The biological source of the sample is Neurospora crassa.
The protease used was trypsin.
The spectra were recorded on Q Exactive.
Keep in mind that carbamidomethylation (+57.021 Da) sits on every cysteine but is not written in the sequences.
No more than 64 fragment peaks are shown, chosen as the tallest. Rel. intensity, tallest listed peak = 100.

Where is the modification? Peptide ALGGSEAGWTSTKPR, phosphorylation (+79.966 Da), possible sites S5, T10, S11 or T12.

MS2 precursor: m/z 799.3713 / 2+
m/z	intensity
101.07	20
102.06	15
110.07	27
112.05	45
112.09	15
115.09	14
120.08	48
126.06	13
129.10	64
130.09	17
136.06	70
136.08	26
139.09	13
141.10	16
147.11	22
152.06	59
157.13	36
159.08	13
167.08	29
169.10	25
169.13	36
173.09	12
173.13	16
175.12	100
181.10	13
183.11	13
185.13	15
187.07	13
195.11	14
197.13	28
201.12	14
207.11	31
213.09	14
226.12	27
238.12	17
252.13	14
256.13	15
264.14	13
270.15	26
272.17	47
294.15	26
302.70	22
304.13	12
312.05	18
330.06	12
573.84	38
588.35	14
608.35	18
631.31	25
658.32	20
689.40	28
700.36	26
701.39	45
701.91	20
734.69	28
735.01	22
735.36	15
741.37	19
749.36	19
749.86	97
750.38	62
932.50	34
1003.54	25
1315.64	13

The modified site is S5, giving ALGGS(+79.97)EAGWTSTKPR. Compatible with y6 at 689.40, y8 at 932.50 and y9 at 1003.54: S5. Not compatible: T10. When tested against y6 at 689.40, y8 at 932.50 and y9 at 1003.54, the placement at S5 holds and the placement at S11 does not. Looking at y6 at 689.40, y8 at 932.50 and y9 at 1003.54, the match is with S5, not with T12.

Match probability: 99%
Marked peaks: [(102.06, "imm E"), (112.09, "imm R-17"), (157.13, "a2"), (175.12, "y1"), (185.13, "b2"), (272.17, "y2"), (588.35, "y5"), (658.32, "y13-98^2"), (689.40, "y6"), (750.38, "precursor-98^2"), (932.50, "y8"), (1003.54, "y9"), (1315.64, "y13-98")]